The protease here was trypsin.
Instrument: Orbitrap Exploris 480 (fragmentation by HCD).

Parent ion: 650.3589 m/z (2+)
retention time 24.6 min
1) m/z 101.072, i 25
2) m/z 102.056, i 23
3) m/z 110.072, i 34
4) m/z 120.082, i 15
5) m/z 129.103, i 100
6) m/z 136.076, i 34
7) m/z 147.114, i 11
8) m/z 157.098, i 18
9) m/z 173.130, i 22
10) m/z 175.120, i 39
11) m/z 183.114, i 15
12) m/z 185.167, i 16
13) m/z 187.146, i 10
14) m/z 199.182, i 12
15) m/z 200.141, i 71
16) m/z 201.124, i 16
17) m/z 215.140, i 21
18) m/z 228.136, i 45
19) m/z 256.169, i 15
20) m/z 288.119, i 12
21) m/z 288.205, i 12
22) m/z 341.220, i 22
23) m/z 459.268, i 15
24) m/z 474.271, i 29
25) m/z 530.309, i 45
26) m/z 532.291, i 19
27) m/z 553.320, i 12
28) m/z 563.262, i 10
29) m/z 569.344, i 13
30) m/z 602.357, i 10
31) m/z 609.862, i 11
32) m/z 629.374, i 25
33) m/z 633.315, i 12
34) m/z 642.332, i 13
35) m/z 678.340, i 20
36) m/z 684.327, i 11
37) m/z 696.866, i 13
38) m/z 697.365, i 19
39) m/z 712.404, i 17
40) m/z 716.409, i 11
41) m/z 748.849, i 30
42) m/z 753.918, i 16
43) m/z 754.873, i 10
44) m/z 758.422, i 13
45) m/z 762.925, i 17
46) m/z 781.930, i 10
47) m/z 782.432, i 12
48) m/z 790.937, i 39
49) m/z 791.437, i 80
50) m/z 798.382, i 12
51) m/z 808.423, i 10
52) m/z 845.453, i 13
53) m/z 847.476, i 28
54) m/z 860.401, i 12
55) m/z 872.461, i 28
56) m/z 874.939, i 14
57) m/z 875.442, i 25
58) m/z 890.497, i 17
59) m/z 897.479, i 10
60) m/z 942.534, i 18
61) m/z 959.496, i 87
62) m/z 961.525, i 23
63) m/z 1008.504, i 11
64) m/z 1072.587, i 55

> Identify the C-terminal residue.
R, that is, arginine.

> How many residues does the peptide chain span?
It contains 12 residues.

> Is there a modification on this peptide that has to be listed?
No, none.

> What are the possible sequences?
NLLSNEVAGNIR - 0.99

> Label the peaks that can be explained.
959.496 [y9], 200.141 [a2], 1072.587 [y10], 228.136 [b2], 530.309 [y5], 175.120 [y1], 872.461 [y8], 629.374 [y6], 102.056 [imm(E)], 341.220 [b3], 459.268 [y4], 758.422 [y7], 288.205 [y2]